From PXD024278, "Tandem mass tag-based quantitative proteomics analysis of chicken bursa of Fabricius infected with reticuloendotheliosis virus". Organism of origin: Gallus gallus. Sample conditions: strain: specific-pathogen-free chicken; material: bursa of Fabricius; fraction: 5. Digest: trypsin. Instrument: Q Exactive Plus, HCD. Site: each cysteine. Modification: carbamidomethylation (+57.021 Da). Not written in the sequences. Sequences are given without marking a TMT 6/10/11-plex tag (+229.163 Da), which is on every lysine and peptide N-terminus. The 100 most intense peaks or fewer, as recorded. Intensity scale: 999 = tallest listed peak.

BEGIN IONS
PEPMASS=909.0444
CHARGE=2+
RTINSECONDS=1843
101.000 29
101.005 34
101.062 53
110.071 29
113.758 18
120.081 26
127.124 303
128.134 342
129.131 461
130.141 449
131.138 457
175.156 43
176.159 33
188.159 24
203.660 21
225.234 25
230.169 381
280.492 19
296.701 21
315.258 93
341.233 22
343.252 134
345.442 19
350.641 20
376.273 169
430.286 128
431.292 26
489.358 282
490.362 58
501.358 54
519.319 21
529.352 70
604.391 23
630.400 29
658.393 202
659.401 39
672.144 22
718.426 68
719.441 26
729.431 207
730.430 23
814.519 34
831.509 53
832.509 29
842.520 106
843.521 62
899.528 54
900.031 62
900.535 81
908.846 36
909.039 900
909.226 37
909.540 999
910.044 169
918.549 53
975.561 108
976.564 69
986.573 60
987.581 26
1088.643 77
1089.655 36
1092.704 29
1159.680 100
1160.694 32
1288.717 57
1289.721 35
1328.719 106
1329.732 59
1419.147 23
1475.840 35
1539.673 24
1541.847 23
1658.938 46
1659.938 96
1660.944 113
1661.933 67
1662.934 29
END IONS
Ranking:
- LSVEALGSLGGDLK (confidence 99%)
Modifications: only the fixed ones; Chemical formula: C75[13C]8H143N17[15N]2O25; Calculated mass: 1816.0712 Da; Mass error: +1.7 ppm; Matched intensity: 86%; Organism: Gallus gallus; Precursor neutral mass: 1816.074 Da; Residues the ladder does not order: none
Assigned peaks: p^2 13C = 909.540, p^2 = 909.039, reporter ion = 129.131, reporter ion = 131.138, reporter ion = 130.141, whole tag = 230.169, reporter ion = 128.134, reporter ion = 127.124, y2 = 489.358, b5 = 729.431, b4 = 658.393, y1 = 376.273, p^2 13C2 = 910.044, b1 = 343.252, b2 = 430.286, y8 = 975.561, b6 = 842.520, b12 = 1328.719, y10 = 1159.680, a1 = 315.258, p-NH3^2 = 900.535, y9 = 1088.643, b3 = 529.352, y8 13C = 976.564, y5 = 718.426, b6 13C = 843.521, b8 = 986.573, b12 13C = 1329.732, y2 13C = 490.362, y11 = 1288.717, a3 = 501.358, b7 = 899.528, y7 = 918.549, y6 = 831.509, b4 13C = 659.401, y9 13C = 1089.655, y11 13C = 1289.721, a6 = 814.519, a4 = 630.400, y6 13C = 832.509, b8 13C = 987.581, b2 13C = 431.292, y3 = 604.391, b5 13C = 730.430